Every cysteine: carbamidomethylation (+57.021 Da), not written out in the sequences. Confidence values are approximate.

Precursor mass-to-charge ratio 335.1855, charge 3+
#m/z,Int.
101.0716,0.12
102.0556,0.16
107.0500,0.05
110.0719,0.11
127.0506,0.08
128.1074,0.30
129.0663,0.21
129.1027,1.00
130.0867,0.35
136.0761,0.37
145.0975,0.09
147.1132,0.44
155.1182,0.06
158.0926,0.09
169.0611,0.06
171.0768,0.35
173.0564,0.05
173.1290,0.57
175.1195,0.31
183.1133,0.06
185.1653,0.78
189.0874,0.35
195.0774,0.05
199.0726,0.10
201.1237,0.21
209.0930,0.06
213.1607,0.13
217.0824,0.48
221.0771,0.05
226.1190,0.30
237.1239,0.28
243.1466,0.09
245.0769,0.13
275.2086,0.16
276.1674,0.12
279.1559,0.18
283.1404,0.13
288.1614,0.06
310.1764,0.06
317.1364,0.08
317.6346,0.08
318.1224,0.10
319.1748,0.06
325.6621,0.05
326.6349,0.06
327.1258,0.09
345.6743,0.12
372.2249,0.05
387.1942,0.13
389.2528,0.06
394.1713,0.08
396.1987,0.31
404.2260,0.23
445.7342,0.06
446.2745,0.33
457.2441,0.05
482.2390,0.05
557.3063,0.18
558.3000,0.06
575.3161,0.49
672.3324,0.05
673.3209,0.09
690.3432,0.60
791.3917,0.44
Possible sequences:
#1 IVTDEGNKK (almost certain)
PTMs: none; Molecular formula: C42H74N12O16; Precursor mass error: +0.1 ppm; Intensity explained: 66%; Backbone bonds with an ion: 8 of 8; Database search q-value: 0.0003; Precursor neutral mass: 1002.535 Da; Order taken from the database: none
Fragment assignments: 102.0556 [imm E], 129.1027 [y1-H2O], 130.0867 [y1-NH3], 147.1132 [y1], 173.1290 [internal VT-CO], 183.1133 [internal VT-H2O], 185.1653 [a2], 189.0874 [internal TD-CO], 199.0726 [internal TD-H2O], 201.1237 [internal VT], 213.1607 [b2], 217.0824 [internal TD], 243.1466 [internal NK], 245.0769 [internal DE], 275.2086 [y2], 279.1559 [y5-H2O^2+], 288.1614 [y5^2+], 345.6743 [y6^2+], 372.2249 [y3-NH3], 387.1942 [y7-H2O^2+], 389.2528 [y3], 396.1987 [y7^2+], 445.7342 [y8^2+], 446.2745 [y4], 557.3063 [y5-H2O], 575.3161 [y5], 672.3324 [y6-H2O], 673.3209 [y6-NH3], 690.3432 [y6], 791.3917 [y7]

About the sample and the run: The proteins underwent trypsin digestion. Spectra were recorded on Q Exactive HF using HCD fragmentation.